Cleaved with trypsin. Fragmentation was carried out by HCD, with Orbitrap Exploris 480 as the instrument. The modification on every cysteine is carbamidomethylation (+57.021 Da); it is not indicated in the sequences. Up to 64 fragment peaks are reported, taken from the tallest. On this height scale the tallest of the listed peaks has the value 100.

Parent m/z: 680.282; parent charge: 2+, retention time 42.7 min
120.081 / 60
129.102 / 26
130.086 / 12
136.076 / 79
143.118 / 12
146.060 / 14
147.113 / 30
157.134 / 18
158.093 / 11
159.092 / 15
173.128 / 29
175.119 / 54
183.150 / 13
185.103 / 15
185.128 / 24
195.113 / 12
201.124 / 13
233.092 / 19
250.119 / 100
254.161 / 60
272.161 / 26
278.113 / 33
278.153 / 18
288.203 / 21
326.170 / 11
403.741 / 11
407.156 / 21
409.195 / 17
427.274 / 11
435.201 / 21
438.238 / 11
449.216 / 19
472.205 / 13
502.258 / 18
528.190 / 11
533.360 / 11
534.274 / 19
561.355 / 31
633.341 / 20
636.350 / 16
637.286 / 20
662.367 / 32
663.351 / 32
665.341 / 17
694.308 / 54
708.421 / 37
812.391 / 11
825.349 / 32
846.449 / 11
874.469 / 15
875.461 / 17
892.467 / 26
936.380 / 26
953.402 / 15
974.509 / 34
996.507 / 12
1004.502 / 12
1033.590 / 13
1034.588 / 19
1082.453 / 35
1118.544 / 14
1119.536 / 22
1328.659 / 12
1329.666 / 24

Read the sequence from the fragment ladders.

Neutral mass 1358.549 Da (precursor m/z 680.282, 2+).

Take water plus a proton (19.018) as the start and read the y series from the C-terminus:
y1 147.113: +128.095 = K
y2 278.153: +131.040 = M
y3 409.195: +131.042 = M
y5 637.286: +228.091 = a mass that would fit M + P, or N + N
y6 694.308: +57.022 = G
y7 825.349: +131.041 = M
y8 953.402: +128.053 = Q
y9 1082.453: +129.051 = E
MH+ exceeds the last y ion by 277.10, corresponding to a mass that would fit N + Y

b series, reading in from the N-terminus, initial value a proton (1.007):
b2 278.113: +277.106 = a mass that would fit N + Y
b3 407.156: +129.043 = E

So far the sequence reads [277.106]EQMG[228.091]MMK, with masses in place of the unread parts.

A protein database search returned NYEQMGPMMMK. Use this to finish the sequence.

NY accounts for the 277.106 gap (calc. 277.106).
PM accounts for the 228.091 gap (calc. 228.093).
The whole peptide comes to 1358.549 Da, against 1358.549 measured.

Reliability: 99%
Labelled peaks: 147.113 = y1; 278.153 = y2; 409.195 = y3; 637.286 = y5; 694.308 = y6; 825.349 = y7; 953.402 = y8; 1082.453 = y9; 278.113 = b2; 407.156 = b3; 129.102 = y1-H2O; 130.086 = y1-NH3; 936.380 = y8-NH3; 250.119 = a2; 136.076 = imm(Y)